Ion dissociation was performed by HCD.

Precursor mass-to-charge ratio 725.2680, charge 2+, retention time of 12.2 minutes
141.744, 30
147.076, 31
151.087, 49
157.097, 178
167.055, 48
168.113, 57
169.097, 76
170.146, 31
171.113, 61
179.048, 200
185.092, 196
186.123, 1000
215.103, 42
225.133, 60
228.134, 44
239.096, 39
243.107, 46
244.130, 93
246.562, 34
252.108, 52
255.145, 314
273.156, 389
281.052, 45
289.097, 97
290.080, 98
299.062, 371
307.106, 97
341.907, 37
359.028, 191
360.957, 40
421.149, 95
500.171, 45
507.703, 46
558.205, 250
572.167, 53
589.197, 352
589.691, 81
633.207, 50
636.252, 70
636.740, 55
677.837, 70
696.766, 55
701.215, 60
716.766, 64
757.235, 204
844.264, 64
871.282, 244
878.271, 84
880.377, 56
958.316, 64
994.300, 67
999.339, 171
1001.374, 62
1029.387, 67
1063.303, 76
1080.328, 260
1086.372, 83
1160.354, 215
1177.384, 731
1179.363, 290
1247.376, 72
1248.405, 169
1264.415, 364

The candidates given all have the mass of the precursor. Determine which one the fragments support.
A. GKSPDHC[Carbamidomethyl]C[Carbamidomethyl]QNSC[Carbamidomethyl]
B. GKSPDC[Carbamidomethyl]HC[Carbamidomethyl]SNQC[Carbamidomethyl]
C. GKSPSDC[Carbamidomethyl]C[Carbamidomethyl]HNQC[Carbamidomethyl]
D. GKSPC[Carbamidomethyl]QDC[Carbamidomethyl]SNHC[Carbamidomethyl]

Final answer: C, GKSPSDC[Carbamidomethyl]C[Carbamidomethyl]HNQC[Carbamidomethyl]. Matched b and y ion counts: 9 for A, 12 for B, 14 for C and 9 for D.

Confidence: near certain
What each peak is: 157.097 is int. SP-28; 168.113 is b2-18; 169.097 is b2-17; 179.048 is y1; 185.092 is int. SP; 186.123 is b2; 243.107 is int. NQ; 252.108 is int. HN; 255.145 is b3-18; 273.156 is b3; 289.097 is y2-18; 290.080 is y2-17; 307.106 is y2; 421.149 is y3; 558.205 is y4; 572.167 is int. C[Carbamidomethyl]C[Carbamidomethyl]HN; 589.197 is y9(2+); 636.252 is b11(2+); 696.766 is y11(2+); 701.215 is y5-17; 757.235 is int. PSDC[Carbamidomethyl]C[Carbamidomethyl]H; 878.271 is y6; 1029.387 is b9; 1063.303 is y8-17; 1080.328 is y8; 1160.354 is y9-17; 1177.384 is y9; 1247.376 is y10-17; 1264.415 is y10